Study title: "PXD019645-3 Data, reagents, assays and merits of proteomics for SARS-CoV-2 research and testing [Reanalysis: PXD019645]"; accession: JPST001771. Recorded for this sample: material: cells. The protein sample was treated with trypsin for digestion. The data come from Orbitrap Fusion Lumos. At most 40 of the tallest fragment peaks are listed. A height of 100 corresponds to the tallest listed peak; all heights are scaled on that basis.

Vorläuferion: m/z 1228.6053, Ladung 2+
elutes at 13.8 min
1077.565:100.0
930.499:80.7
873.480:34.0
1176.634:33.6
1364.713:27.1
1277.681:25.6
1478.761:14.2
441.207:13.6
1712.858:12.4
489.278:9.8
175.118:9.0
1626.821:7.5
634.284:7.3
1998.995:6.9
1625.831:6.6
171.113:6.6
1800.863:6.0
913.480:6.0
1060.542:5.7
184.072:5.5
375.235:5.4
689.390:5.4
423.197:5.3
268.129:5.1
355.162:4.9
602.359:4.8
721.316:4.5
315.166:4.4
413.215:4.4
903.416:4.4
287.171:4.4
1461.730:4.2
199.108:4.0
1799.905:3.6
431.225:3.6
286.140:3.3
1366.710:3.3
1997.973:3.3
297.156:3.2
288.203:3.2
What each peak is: 175.118 is y1+; 288.203 is y2+; 375.235 is y3+; 489.278 is y4+; 602.359 is y5+; 689.390 is y6+; 873.480 is y8+; 930.499 is y9+; 1077.565 is y10+; 1176.634 is y11+; 1277.681 is y12+; 1364.713 is y13+; 1478.761 is y14+; 1625.831 is y15+; 1712.858 is y16+; 1799.905 is y17+; 1997.973 is y19+; 315.166 is b4+; 913.480 is y9-NH3+; 1060.542 is y10-NH3+; 1461.730 is y14-NH3+; 184.072 is b3-H2O+; 297.156 is b4-H2O+; 441.207 is b6-H2O+; 287.171 is a4+; 171.113 is int(GL); 199.108 is int(PT); 268.129 is int(SPT-H2O); 286.140 is int(SPT); 634.284 is int(PTSSFN); 1626.821 is y15+ iso1
Interpretation: GSGLGSPTSSFNSTVFGPSSLNSLR
P(correct): 99%
Also possible: none close
Modified residues: none
Chemical formula: C105H166N30O38
Precursor error: -0.8 ppm
Intensity explained: 91%
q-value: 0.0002
Precursor neutral mass: 2455.196 Da
Order not fixed by the main ion series: G1-L4, G5-S6, P7-T8, P18-S19